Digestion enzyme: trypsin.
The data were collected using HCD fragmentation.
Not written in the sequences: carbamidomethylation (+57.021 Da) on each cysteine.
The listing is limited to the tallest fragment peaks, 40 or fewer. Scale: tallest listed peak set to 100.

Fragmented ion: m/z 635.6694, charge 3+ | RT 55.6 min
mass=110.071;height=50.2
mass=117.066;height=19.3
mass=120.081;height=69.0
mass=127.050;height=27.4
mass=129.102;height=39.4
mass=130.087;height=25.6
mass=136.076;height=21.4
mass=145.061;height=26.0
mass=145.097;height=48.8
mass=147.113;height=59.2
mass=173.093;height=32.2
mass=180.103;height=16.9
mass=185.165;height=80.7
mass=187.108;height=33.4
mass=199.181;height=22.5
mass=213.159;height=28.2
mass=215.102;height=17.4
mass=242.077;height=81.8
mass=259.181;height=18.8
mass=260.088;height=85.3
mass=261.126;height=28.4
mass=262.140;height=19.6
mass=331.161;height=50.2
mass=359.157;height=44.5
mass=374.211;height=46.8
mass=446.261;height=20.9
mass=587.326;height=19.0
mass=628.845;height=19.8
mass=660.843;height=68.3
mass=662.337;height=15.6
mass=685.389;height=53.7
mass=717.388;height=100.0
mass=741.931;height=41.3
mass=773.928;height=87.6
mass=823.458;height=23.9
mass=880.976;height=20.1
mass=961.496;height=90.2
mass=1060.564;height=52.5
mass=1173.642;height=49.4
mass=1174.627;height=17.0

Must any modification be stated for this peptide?
Yes. To report: oxidation on M7.

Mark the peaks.
y1 +K at 147.113, y2 +D at 262.140, y4 +LA at 446.261, y6 +TD at 662.337, y9 +GNK at 961.496, y10 +V at 1060.564, y11 +L at 1173.642, y11(2+) at 587.326, y12(2+) +M[+15.9949] at 660.843, y13(2+) +I at 717.388, y14(2+) +I at 773.928, y15(2+) +V at 823.458, y16(2+) +D at 880.976, b2 +GS at 145.061, b3 +D at 260.088, b4 +V at 359.157, y1-H2O at 129.102, y1-NH3 at 130.087, y12-CH4SO(2+) at 628.845, y13-CH4SO(2+) at 685.389, y14-CH4SO(2+) at 741.931, b2-H2O at 127.050, b3-H2O at 242.077, a2 at 117.066, a4 at 331.161, internal VI-CO at 185.165, internal DV-CO at 187.108, internal VI at 213.159, internal DV at 215.102, internal IM[+15.9949] at 261.126, internal IIM[+15.9949] at 374.211

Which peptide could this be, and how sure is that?
GSDVIIM[+15.9949]LVGNKTDLADK - almost certain

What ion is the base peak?
Ion y13(2+) is the peak at m/z 717.388: the last 13 residues (IMLVGNKTDLADK), charge 2+.

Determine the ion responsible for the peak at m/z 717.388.
The peak at m/z 717.388 is assigned to y13(2+), which represents the last 13 residues (IMLVGNKTDLADK), charge 2+.

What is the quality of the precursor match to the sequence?
The calculated m/z comes out at 635.6714, for an error of -3.2 ppm.

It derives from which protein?
Ras-related protein Rab-6A (RAB6A, P20340, Homo sapiens), residues 116 to 133; the same sequence is also encoded elsewhere (other genes: 2).